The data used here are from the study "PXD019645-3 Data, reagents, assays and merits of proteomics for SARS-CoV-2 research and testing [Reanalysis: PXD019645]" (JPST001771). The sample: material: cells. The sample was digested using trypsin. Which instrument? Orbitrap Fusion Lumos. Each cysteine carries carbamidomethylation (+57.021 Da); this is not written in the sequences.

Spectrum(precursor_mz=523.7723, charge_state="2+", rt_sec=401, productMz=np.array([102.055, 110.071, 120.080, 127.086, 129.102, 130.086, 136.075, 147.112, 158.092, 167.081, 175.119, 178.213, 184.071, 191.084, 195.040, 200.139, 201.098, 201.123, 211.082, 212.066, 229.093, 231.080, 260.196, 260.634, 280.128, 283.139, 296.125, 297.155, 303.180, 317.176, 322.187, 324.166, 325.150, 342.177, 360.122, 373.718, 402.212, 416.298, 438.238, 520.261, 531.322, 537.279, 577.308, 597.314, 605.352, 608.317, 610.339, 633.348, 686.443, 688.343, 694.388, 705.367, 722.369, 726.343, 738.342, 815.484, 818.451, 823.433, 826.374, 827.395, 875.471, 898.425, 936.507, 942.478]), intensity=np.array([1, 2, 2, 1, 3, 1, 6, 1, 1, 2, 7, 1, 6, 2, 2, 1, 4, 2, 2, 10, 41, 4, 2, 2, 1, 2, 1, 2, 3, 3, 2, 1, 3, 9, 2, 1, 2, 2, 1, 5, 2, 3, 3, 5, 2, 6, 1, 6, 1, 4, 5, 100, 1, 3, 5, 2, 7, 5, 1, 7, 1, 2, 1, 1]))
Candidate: NNIPANFTR [firm]
Mods: none
Cleavages seen: 5 of 8
Stretches of unproven order: N6-T8
Peak labels:
| m/z | ion |
|---|---|
| 175.12 | y1 |
| 537.28 | y4 |
| 608.32 | y5 |
| 705.37 | y6 |
| 818.45 | y7 |
| 229.09 | b2 |
| 342.18 | b3 |
| 158.09 | y1-NH3 |
| 688.34 | y6-NH3 |
| 211.08 | b2-H2O |
| 212.07 | b2-NH3 |
| 324.17 | b3-H2O |
| 325.15 | b3-NH3 |
| 201.10 | a2 |
| 283.14 | PAN internal |
| 120.08 | imm. F |